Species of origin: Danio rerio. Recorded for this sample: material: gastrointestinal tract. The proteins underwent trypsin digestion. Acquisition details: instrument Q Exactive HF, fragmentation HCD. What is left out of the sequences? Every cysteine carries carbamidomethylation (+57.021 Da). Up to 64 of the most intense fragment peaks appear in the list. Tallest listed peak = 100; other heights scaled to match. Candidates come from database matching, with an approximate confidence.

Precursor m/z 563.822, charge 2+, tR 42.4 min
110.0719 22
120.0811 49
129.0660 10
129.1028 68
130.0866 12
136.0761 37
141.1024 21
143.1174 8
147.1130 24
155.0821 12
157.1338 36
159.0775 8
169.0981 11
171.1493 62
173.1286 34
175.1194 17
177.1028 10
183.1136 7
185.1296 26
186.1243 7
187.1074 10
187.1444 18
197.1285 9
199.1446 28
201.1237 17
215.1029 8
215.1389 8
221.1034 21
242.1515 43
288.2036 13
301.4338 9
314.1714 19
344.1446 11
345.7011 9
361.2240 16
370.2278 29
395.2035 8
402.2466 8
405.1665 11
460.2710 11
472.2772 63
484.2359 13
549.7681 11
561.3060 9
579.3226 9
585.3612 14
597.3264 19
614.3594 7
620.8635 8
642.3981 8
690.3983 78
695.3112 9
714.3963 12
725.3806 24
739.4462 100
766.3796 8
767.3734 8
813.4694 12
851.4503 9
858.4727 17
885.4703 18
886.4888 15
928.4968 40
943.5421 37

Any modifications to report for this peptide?
No modifications to list.

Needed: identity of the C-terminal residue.
The residue is lysine (K).

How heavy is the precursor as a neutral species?
Mass (neutral) 1125.629 Da, computed as (m/z − 1.00728) × 2.

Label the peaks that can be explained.
y1-H2O: 129.1028
y4: 472.2772
a2: 171.1493
y8: 928.4968
b2: 199.1446
y1: 147.1130
b3: 314.1714
y5: 585.3612
y1-NH3: 130.0866
y7: 813.4694
int(DVE): 344.1446

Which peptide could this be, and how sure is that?
VVDVEIPVEK [99%]

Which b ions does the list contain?
b2 and b3.

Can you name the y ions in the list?
y1, y4, y5, y7 and y8.

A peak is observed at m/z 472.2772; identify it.
It is y4 at m/z 472.2772: the last 4 residues (PVEK), charge 1+.

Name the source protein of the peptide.
Transmembrane protein with metallophosphoesterase domain (tmppe, Q08BG1), residues 187 to 196.